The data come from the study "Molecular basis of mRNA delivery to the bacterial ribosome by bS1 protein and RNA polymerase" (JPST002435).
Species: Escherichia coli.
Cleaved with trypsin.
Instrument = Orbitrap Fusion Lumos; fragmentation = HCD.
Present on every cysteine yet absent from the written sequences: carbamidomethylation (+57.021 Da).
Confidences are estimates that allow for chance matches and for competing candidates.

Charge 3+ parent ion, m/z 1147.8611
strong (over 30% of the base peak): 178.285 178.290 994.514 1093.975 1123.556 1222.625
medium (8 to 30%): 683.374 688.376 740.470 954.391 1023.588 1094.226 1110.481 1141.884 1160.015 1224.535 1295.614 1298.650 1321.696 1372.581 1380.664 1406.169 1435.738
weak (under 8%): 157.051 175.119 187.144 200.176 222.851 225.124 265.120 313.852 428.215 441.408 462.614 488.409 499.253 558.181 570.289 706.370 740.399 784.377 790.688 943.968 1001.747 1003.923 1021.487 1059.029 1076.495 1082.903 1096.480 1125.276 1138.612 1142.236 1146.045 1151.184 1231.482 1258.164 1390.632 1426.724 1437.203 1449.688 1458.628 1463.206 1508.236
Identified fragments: y1 = 175.119 | DVNV internal = 428.215 | y7 = 784.377 | b15^2 = 954.391 | y9 = 994.514 | b16^2 = 1003.923 | b18^2 = 1110.481 | y10 = 1123.556 | b19^2 = 1160.015 | y11 = 1222.625 | b20^2 = 1224.535 | y12 = 1321.696 | b11 = 1372.581 | y13 = 1435.738
Leading candidate: M(ox)KYDTSELCDIYQEDVNVVEPLFSNFGGR
P(correct): 0.90
Modified residues: oxidation on M1; Calculated mass: 3440.5541 Da; Precursor error: +2.1 ppm; Matched intensity: 34%; Cleavages seen: 9 of 28; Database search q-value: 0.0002; Precursor neutral mass: 3440.561 Da; Residues whose order the peaks leave open: M1-I11, Y12-D15, P21-L22, F23-G28